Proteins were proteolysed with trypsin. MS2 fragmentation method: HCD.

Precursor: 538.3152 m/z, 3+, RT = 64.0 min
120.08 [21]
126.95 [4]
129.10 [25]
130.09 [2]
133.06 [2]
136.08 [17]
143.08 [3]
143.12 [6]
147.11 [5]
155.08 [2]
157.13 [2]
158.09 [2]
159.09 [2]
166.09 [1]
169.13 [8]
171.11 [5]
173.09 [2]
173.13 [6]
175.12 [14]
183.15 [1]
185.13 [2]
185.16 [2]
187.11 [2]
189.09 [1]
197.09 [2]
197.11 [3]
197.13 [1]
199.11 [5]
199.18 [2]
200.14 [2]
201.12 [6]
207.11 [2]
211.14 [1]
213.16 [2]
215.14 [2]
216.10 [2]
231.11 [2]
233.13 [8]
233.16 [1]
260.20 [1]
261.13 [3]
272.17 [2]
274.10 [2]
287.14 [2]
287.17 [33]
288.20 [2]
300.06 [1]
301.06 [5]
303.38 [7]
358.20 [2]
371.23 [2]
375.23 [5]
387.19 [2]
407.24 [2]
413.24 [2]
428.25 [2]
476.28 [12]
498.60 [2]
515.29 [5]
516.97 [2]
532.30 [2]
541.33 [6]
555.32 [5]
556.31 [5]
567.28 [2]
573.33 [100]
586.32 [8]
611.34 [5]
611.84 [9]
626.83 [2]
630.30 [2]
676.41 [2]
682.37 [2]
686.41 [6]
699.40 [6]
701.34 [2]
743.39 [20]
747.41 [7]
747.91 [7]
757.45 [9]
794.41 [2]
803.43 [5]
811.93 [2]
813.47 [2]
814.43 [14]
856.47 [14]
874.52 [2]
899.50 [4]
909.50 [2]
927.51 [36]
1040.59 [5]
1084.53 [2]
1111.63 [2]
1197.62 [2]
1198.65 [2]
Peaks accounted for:
* 175.12 = y1
* 288.20 = y2
* 375.23 = y3
* 476.28 = y4
* 573.33 = y5
* 287.17 = y5²⁺
* 686.41 = y6
* 757.45 = y7
* 274.10 = b3
* 387.19 = b4
* 515.29 = b5
* 630.30 = b6
* 743.39 = b7
* 856.47 = b8
* 927.51 = b9
* 1040.59 = b10
* 158.09 = y1-NH3
* 358.20 = y3-NH3
* 555.32 = y5-H2O
* 556.31 = y5-NH3
* 909.50 = b9-H2O
* 611.34 = b12-NH3²⁺
* 157.13 = internal-IA-CO
* 171.11 = internal-PT-CO
* 173.13 = internal-SI-CO
* 183.15 = internal-IP-CO
* 185.13 = internal-IA
* 189.09 = internal-TS
* 199.11 = internal-PT
* 201.12 = internal-SI
* 211.14 = internal-IP
* 371.23 = internal-ELK
* 413.24 = internal-DIIA
* 428.25 = internal-GELK
Peptide call: SGELKDIIAIPTSIR
Probability: 99%
Mods: none; Formula: C71H125N19O23; Precursor error: +2.6 ppm; Order taken from the database: S1-E3